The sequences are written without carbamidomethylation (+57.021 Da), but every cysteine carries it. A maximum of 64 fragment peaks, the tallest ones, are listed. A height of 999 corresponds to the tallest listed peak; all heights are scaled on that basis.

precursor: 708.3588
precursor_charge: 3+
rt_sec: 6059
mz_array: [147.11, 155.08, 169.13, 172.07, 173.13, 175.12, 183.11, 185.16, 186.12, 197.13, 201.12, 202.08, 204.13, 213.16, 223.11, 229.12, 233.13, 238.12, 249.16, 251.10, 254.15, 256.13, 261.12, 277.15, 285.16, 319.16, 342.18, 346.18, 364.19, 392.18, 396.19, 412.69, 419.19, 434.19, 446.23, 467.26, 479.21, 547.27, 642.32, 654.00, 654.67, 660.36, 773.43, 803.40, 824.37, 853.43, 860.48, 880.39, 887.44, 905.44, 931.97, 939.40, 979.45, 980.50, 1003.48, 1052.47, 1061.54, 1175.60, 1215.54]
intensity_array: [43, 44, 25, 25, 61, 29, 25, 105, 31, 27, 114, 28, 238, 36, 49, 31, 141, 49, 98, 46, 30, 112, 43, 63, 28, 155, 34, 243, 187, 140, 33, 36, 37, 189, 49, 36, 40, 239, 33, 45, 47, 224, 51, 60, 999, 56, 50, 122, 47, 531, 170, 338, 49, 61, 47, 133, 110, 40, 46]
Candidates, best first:
1. YPGTVTADKESNSLIIDDGK (prob. 0.90)
PTMs: none
Chemical formula: C91H147N23O35
Calculated monoisotopic mass: 2122.0430 Da
Precursor error: +5.4 ppm
Bond coverage: 13 of 19
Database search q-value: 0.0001
Precursor neutral mass: 2122.055 Da
Order not shown by the fragments: G3-T4, T6-E10, S11-N12
Marked peaks: y5 547.27, y2 204.13, y6 660.36, y4 434.19, y18++ 931.97, y3 319.16, a2 233.13, internal PGT 256.13, y10 1061.54, y19++ 980.50, y15++ 803.40, y7 773.43, y8 860.48, internal PGT-H2O 238.12, y19+++ 654.00, y1 147.11, b2 261.12, b4 419.19, y2-H2O 186.12

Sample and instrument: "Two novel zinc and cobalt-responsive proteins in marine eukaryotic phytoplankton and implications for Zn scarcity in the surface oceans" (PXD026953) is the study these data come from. Sample conditions: organism: Thalassiosira pseudonana; strain: CCMP1335; material: whole cells; treatment: zinc added (no cobalt); time: log phase; medium: EDTA-buffered trace metal seawater medium. enzyme=trypsin. Spectra were acquired on Q Exactive.